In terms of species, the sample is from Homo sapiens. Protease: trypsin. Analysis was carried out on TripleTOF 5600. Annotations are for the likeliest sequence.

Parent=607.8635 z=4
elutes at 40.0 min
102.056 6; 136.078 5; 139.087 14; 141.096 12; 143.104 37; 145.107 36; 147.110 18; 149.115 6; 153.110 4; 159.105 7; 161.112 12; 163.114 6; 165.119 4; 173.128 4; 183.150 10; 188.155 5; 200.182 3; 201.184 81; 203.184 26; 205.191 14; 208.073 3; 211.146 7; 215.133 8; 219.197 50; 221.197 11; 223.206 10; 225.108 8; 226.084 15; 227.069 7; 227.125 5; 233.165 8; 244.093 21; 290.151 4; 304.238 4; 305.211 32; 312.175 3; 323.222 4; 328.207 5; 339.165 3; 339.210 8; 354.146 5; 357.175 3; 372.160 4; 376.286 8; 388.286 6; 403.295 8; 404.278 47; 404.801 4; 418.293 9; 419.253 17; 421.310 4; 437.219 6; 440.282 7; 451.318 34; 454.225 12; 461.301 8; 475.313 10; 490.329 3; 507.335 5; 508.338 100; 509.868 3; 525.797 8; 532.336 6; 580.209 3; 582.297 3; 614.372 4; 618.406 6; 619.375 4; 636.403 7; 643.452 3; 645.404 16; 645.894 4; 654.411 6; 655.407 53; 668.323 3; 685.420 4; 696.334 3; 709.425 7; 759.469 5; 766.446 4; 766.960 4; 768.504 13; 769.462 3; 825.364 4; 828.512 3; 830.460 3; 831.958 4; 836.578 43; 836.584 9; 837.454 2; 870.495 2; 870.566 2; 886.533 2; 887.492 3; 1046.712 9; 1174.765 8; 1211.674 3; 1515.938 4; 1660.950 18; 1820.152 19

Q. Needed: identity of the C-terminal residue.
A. Lysine (K).

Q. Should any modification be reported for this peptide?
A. Modified: yes (an iTRAQ 8-plex tag on the N-terminus, an iTRAQ 8-plex tag on K2 and an iTRAQ 8-plex tag on K13).

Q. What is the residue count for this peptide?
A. Number of residues: 13.

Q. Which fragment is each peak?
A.
451.32,y1 +K(+304.21)
508.34,y2 +G
655.41,y3 +F
328.21,y3++
768.50,y4 +L
404.28,b1 +(+304.21)-V
836.58,b2 +K(+304.21)
1046.71,b4 +PL
1174.77,b5 +Q
645.40,b6++ +D
709.43,b7++ +Q
766.45,b8++ +N
1660.95,b9 +E
490.33,y2-H2O
636.40,b6-H2O++
376.29,a1
357.18,int LQD
454.23,int PLQD
696.33,int PLQDQN
102.06,immonium E
305.21,intact tag

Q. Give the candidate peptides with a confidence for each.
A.
- (+304.21)-VK(+304.21)PLQDQNELFGK(+304.21) (0.99)